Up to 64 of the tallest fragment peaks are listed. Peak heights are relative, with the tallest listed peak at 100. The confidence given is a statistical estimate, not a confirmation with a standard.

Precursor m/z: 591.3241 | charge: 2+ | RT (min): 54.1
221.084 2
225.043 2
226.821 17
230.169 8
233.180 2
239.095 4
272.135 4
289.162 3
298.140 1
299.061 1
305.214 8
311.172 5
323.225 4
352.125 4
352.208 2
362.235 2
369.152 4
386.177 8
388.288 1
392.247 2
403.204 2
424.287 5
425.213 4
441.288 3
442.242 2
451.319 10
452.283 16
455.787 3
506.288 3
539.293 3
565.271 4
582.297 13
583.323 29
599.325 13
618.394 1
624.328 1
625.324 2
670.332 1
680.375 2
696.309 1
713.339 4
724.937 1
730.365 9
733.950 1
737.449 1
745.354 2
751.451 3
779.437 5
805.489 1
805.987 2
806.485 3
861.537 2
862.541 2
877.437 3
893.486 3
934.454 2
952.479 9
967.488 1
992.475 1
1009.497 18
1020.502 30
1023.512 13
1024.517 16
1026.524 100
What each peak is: 289.162 [y2], 403.204 [y3], 599.325 [y5], 730.365 [y6], 452.283 [b1], 583.323 [b2], 680.375 [b3], 779.437 [b4], 893.486 [b5], 272.135 [y2-NH3], 386.177 [y3-NH3], 582.297 [y5-NH3], 713.339 [y6-NH3], 424.287 [a1], 751.451 [a4], 311.172 [int PVN], 425.213 [int PVNN], 305.214 [intact tag]
Call: [TMTpro]-FMPVNNR
Estimated probability: 99%
Modifications: a TMTpro tag on the N-terminus
Elemental formula: C46[13C]7H85N13[15N]2O13S
Monoisotopic mass: 1180.6348 Da
Error: -0.9 ppm
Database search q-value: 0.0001
Source protein: PilZ domain-containing protein (Bd0064, Q6MRL3)
Residues: 85-91

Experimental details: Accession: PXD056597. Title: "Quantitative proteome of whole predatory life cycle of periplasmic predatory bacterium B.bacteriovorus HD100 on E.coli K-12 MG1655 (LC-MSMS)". The sample was obtained from Bdellovibrio bacteriovorus HD100. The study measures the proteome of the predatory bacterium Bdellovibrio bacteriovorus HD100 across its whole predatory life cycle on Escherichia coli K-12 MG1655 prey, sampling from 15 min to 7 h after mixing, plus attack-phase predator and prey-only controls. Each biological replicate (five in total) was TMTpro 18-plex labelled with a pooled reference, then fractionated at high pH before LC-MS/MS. Experimental condition: strain: HD100 and K-12 MG1655; material: cell pellet; genotype: wild type; medium: Ca/HEPES buffer. The protease used was trypsin. Acquisition instrument: Orbitrap Fusion Lumos.